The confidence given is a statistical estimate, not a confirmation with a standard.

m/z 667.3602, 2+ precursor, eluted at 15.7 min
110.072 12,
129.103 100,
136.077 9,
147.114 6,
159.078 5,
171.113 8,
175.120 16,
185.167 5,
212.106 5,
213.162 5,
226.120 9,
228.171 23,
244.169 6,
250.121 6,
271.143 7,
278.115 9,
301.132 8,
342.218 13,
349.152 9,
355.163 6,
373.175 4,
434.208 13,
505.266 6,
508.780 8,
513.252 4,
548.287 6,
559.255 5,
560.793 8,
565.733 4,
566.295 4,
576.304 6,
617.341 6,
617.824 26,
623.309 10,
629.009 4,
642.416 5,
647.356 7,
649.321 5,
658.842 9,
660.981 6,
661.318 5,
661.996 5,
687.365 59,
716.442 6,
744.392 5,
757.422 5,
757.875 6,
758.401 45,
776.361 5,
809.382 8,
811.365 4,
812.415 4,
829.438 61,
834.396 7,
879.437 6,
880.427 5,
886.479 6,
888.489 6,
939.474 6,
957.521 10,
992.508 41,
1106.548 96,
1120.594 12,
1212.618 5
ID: VKNYAAPVNAMR 99%
Modified residues: none; Mass error: +6.4 ppm; Intensity explained: 54%; Bond coverage: 8 of 11; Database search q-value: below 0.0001; Protein match: Lactate utilization protein (C3Y92_04950, A0A4P6HHM0); Position in protein: 157-168; Observed mass: 1332.706 Da
Fragment assignments:
110.072 12 "unknown",
129.103 100 "unknown",
136.077 9 "Imm-Y",
147.114 6 "unknown",
159.078 5 "unknown",
171.113 8 "unknown",
175.120 16 "y1",
185.167 5 "unknown",
212.106 5 "unknown",
213.162 5 "unknown",
226.120 9 "unknown",
228.171 23 "b2",
244.169 6 "unknown",
250.121 6 "int. NY-CO",
271.143 7 "unknown",
278.115 9 "int. NY",
301.132 8 "unknown",
342.218 13 "b3",
349.152 9 "int. NYA",
355.163 6 "unknown",
373.175 4 "unknown",
434.208 13 "unknown",
505.266 6 "unknown",
508.780 8 "unknown",
513.252 4 "int. PVNAM",
548.287 6 "unknown",
559.255 5 "unknown",
560.793 8 "unknown",
565.733 4 "unknown",
566.295 4 "unknown",
576.304 6 "unknown",
617.341 6 "unknown",
617.824 26 "y11++",
623.309 10 "unknown",
629.009 4 "unknown",
642.416 5 "unknown",
647.356 7 "b6",
649.321 5 "unknown",
658.842 9 "precursor-NH3++",
660.981 6 "unknown",
661.318 5 "unknown",
661.996 5 "unknown",
687.365 59 "y6",
716.442 6 "unknown",
744.392 5 "unknown",
757.422 5 "unknown",
757.875 6 "unknown",
758.401 45 "y7",
776.361 5 "unknown",
809.382 8 "unknown",
811.365 4 "unknown",
812.415 4 "y8-NH3",
829.438 61 "y8",
834.396 7 "unknown",
879.437 6 "unknown",
880.427 5 "unknown",
886.479 6 "unknown",
888.489 6 "unknown",
939.474 6 "unknown",
957.521 10 "b9",
992.508 41 "y9",
1106.548 96 "y10",
1120.594 12 "unknown",
1212.618 5 "unknown"

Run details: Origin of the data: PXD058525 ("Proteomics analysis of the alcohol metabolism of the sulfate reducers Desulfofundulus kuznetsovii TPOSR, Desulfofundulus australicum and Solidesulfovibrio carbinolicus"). Sample conditions: material: cells; genotype: wild type; treatment: electron donor: methanol; dose: 20 mM; medium: sulfate basal medium with cobalt and vitamin B12; time: mid-exponential phase. Digested with trypsin. Acquisition: HCD on Orbitrap Exploris 480.